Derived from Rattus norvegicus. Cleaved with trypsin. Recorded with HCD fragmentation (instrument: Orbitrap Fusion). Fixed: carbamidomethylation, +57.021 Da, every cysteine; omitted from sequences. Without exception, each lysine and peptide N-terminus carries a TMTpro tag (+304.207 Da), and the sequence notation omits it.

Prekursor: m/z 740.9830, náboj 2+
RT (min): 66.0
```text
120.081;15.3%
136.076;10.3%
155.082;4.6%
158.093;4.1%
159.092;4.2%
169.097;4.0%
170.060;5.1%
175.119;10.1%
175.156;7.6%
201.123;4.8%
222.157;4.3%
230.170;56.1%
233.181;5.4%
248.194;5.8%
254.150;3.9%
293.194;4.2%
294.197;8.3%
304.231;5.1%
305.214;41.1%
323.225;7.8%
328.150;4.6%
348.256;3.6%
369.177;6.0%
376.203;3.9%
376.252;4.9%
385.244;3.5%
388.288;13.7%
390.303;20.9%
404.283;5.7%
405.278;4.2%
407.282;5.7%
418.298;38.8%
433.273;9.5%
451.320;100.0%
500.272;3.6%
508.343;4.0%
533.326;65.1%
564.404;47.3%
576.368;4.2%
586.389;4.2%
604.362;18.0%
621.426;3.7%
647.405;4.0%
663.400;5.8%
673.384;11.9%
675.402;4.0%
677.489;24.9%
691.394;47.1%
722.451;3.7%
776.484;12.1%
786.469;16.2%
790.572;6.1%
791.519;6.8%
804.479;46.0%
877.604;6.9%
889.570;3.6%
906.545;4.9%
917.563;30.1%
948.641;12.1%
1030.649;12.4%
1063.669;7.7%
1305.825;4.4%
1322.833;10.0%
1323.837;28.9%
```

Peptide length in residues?
Peptide length = 8 residues.

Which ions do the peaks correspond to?
- 451.320: y1
- 533.326: b2
- 564.404: y2
- 691.394: b4
- 804.479: b5
- 305.214: whole tag
- 418.298: b1
- 917.563: b6
- 677.489: y3
- 390.303: a1
- 604.362: b3
- 786.469: b5-H2O
- 1030.649: b7
- 948.641: y6
- 776.484: a5
- 673.384: b4-H2O
- 1063.669: y7
- 877.604: y5
- 790.572: y4
- 663.400: a4
- 201.123: internal SL
- 576.368: a3
- 889.570: a6
- 385.244: internal ASLI

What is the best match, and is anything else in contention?
LDASLIIK, probability 99%

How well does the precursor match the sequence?
Computed m/z 740.9834, giving -0.5 ppm error.

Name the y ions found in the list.
y1, y2, y3, y4, y5, y6 and y7.

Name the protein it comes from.
Hyaluronan and proteoglycan link protein 2 (Hapln2, Q9ESM2), residues 110 to 117.